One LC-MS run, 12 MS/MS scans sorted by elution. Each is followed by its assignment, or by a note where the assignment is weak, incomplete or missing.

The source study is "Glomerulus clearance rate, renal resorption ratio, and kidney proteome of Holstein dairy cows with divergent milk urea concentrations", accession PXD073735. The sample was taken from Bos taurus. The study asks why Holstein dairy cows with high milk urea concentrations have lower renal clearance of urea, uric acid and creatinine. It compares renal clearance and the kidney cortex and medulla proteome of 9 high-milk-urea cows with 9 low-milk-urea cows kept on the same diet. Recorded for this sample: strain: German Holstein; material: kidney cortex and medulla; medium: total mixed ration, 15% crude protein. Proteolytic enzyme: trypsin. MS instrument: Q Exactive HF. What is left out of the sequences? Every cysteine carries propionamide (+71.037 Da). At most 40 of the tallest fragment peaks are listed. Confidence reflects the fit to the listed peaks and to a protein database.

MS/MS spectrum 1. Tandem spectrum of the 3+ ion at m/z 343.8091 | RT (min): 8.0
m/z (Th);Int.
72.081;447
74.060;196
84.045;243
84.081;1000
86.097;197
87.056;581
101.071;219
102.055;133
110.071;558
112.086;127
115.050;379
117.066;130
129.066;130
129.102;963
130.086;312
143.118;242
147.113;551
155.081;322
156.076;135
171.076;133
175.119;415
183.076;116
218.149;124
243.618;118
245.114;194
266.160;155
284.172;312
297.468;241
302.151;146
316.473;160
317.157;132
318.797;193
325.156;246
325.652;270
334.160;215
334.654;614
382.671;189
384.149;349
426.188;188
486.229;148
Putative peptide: unassigned

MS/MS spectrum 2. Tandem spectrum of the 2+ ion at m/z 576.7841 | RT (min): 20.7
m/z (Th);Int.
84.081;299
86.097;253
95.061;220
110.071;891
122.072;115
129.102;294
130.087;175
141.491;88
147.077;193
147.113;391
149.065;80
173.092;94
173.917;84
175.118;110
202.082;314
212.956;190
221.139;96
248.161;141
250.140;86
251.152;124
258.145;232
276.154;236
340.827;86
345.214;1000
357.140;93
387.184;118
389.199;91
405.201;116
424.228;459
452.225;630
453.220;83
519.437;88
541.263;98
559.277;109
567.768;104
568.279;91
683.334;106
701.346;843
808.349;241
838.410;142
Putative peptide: SNLHPGSDPTK
Match probability: 99%
Chemical formula: C48H77N15O18; Cleavages seen: 6 of 10; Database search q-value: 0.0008; Taxon: Bos taurus
Fragment assignments:
  147.11 y1
  248.16 y2
  345.21 y3
  701.35 y7
  838.41 y8
  202.08 b2
  452.23 b4
  129.10 y1-H2O
  130.09 y1-NH3
  683.33 y7-H2O
  424.23 a4
  251.15 internal LH
  357.14 internal PGSD
  84.08 immonium K-NH3
  86.10 immonium L/I
  110.07 immonium H

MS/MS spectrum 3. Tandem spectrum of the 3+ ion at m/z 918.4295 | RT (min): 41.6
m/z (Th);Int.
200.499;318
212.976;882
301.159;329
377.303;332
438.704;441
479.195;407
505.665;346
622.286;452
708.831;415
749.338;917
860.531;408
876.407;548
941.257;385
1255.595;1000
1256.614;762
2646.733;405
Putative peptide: HATPGPSPTSPPQPPDPSQPPPGPM[Oxidation]QH selected as M+1
Match probability: 35%
Next best: HATPGPSPTSPPQPPDPSQPPP[Oxidation]GPMQH selected as M+1 (20%)
Same sequence; the site is what is uncertain.
Fragment assignments, taking the likeliest candidate:
  876.41 y8
  438.70 y8++
  749.34 y14++
  1255.60 b13
  622.29 internal PPDPSQ

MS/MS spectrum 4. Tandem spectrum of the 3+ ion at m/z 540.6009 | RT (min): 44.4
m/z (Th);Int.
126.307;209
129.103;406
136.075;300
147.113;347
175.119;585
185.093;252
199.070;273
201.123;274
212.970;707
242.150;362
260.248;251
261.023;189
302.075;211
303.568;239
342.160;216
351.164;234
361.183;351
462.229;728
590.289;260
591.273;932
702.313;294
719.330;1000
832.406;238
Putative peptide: QLSSGVSEIQQ[Deamidated]TADR
Match probability: 85%
Next best: QLSSGVSEIQ[Deamidated]QTADR (15%)
Same sequence; the site is what is uncertain.
Chemical formula: C65H110N20O28; Cleavages seen: 7 of 14; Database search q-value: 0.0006; Taxon: Bos taurus
Fragment assignments, taking the likeliest candidate:
  175.12 y1
  361.18 y3
  462.23 y4
  591.27 y5
  719.33 y6
  832.41 y7
  242.15 b2
  702.31 y6-NH3
  351.16 y6-H2O++
  201.12 internal LS

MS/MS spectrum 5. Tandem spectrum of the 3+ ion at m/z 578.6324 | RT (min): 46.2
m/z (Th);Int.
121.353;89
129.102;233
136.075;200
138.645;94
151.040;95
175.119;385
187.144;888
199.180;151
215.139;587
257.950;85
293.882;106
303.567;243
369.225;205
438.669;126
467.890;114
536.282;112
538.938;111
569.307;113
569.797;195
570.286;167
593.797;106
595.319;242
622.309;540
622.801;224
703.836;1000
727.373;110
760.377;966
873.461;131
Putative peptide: TIIYGDSSR[Methyl]PSGVPDR
Match probability: 30%
Fragment assignments:
  175.12 y1
  727.37 y7
  536.28 y10++
  593.80 y11++
  622.31 y12++
  703.84 y13++
  760.38 y14++
  215.14 b2
  187.14 a2
  136.08 immonium Y

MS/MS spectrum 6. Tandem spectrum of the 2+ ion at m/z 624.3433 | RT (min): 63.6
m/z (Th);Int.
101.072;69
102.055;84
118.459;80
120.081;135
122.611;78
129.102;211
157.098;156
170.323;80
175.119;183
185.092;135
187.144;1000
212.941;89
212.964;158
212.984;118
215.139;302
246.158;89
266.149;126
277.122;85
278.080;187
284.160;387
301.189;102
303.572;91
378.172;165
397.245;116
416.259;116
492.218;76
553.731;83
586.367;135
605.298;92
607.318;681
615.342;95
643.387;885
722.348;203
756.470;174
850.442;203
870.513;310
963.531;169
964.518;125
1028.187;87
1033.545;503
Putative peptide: TLM[Dioxidation]NLGGLAVAR
Match probability: 90%
Chemical formula: C52H94N16O17S; Cleavages seen: 8 of 11; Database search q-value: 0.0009; Taxon: Bos taurus
Fragment assignments:
  175.12 y1
  246.16 y2
  416.26 y4
  586.37 y6
  643.39 y7
  756.47 y8
  870.51 y9
  1033.55 y10
  215.14 b2
  378.17 b3
  492.22 b4
  605.30 b5
  187.14 a2
  615.34 parent-H2O++
  277.12 internal LM[Dioxidation]
  278.08 internal M[Dioxidation]N

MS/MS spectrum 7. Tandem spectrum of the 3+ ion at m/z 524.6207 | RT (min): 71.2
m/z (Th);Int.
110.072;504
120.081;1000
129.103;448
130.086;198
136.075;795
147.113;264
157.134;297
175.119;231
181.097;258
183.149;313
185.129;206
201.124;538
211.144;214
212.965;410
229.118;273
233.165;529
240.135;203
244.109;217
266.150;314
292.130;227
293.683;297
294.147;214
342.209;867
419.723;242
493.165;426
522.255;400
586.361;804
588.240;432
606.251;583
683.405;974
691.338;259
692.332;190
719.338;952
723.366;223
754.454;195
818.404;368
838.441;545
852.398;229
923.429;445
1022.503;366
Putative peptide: KQ[Deamidated]SSPAFAAPAPASLK
Match probability: 60%
Fragment assignments:
  147.11 y1
  586.36 y6
  293.68 y6++
  683.41 y7
  342.21 y7++
  754.45 y8
  818.40 b8
  129.10 y1-H2O
  130.09 y1-NH3
  201.12 y4-NH3++
  240.14 b2-H2O
  266.15 internal PAP
  120.08 immonium F

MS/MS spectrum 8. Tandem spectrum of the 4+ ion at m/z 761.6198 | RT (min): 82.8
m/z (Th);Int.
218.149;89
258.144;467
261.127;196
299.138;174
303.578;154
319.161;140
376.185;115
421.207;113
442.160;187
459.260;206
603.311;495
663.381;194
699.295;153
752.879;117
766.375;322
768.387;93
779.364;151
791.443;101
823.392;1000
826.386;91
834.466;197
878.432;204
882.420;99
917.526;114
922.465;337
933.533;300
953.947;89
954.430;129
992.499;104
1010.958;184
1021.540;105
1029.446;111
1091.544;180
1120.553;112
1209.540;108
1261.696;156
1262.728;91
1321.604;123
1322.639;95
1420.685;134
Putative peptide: TGVYYDPSCTQNVNHGVLVVGYGNLDGK selected as M+3
Match probability: 70%
Next best: TGVYYDPSCTQNVN[Deamidated]HGVLVVGYGNLDGK selected as M+2 (10%); TGVYYDPSCTQN[Deamidated]VNHGVLVVGYGNLDGK selected as M+2 (5%)
The extra dalton could be deamidation or an isotope peak.
Taxon: Bos taurus
Fragment assignments, taking the likeliest candidate:
  319.16 y3
  603.31 y6
  766.38 y7
  823.39 y8
  922.47 y9
  1021.54 y10
  992.50 y19++
  258.14 b3
  421.21 b4
  699.30 b6
  442.16 internal YYD

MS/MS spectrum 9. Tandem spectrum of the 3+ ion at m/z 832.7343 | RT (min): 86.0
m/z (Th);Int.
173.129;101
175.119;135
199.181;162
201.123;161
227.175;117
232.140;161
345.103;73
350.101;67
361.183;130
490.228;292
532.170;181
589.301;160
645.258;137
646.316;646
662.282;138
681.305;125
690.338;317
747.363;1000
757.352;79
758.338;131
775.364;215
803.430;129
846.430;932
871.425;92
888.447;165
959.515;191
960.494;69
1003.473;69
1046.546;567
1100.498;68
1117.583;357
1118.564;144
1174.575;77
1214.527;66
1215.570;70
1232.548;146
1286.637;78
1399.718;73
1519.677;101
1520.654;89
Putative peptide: QAADM[Dioxidation]ILLDDNFASIVTGVEEGR
Match probability: 85%
Chemical formula: C105H170N28O40S; Cleavages seen: 15 of 22; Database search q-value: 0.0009
Fragment assignments:
  175.12 y1
  232.14 y2
  361.18 y3
  490.23 y4
  646.32 y6
  747.36 y7
  846.43 y8
  959.52 y9
  1046.55 y10
  1117.58 y11
  662.28 b6
  775.36 b7
  888.45 b8
  1003.47 b9
  1232.55 b11
  532.17 b5-NH3
  645.26 b6-NH3
  757.35 b7-H2O
  758.34 b7-NH3
  871.43 b8-NH3
  1100.50 b10-H2O
  1214.53 b11-H2O
  1519.68 b14-H2O
  1520.65 b14-NH3
  173.13 internal SI-CO
  199.18 internal IL-CO
  201.12 internal SI
  227.18 internal IL
  345.10 internal DDN
  350.10 internal ADM[Dioxidation]

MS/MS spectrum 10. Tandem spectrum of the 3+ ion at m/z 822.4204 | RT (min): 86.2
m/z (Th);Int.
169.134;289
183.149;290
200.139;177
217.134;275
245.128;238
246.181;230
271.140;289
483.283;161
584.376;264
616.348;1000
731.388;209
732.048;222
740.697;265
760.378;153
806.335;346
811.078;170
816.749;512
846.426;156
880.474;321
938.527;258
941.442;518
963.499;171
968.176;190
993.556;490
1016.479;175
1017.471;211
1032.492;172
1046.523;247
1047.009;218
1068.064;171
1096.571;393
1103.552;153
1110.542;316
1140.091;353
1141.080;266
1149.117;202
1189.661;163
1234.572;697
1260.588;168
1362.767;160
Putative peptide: WSGPLSLQEVDERPQHPLQVK with a sodium ion in place of a proton (+21.982 Da); the site is not settled
Match probability: 40%
Fragment assignments:
  246.18 y2
  584.38 y5
  616.35 y10++
  1068.06 y18++
  1096.57 y19++
  731.39 y19+++
  1140.09 y20++
  1234.57 b11
  941.44 b16++
  1046.52 b18++
  1110.54 b19++
  816.75 parent-NH3+++

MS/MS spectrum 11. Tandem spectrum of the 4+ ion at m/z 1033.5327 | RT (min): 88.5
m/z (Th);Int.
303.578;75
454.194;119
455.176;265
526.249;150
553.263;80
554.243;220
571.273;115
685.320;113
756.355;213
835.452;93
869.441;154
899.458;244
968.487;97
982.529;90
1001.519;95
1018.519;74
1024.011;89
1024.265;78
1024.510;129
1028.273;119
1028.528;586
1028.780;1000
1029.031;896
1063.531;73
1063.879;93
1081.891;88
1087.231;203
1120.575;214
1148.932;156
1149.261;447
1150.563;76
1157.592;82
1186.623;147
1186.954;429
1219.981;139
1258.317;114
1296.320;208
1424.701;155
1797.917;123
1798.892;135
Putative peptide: QIDDVLSVASVRPAVLQVECHPYLAQNELIAHCQAR selected as M+3
Match probability: 80%
Next best: QIDDVLSVASVRPAVLQ[Deamidated]VECHPYLAQNELIAHCQAR selected as M+2 (10%)
The extra dalton could be deamidation or an isotope peak.
Taxon: Bos taurus
Fragment assignments, taking the likeliest candidate:
  685.32 y5
  756.36 y6
  869.44 y7
  982.53 y8
  1424.70 y12
  1797.92 y15
  899.46 y15++
  1148.93 y30+++
  1186.62 y31+++
  1296.32 y34+++
  571.27 b5
  1028.53 b10
  1087.23 b29+++
  454.19 b4-H2O
  455.18 b4-NH3
  553.26 b5-H2O
  554.24 b5-NH3
  1157.59 b21-NH3++
  1028.27 parent-H2O++++
  1149.26 y30+++ isotope
  1186.95 y31+++ isotope

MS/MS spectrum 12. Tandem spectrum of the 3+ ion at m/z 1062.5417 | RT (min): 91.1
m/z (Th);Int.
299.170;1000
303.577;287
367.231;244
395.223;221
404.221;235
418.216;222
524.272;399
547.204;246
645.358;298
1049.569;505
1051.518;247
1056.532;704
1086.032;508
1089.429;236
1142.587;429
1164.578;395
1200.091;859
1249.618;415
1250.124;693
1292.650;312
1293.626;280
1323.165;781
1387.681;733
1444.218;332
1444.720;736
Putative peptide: QGLLEFVDITAAGNISEIQDYLQQLTGAR with a sodium ion in place of a proton (+21.982 Da) (unlocalised)
Match probability: 40%
Fragment assignments:
  404.22 y4
  645.36 y6
  1049.57 y9
  1164.58 y10
  1292.65 y11
  1086.03 y20++
  1142.59 y21++
  1200.09 y22++
  1249.62 y23++
  1323.17 y24++
  1387.68 y25++
  1444.22 y26++
  299.17 b3
  395.22 b4-NH3
  524.27 b5-NH3
  1056.53 parent-H2O+++
  1250.12 y23++ isotope
  1444.72 y26++ isotope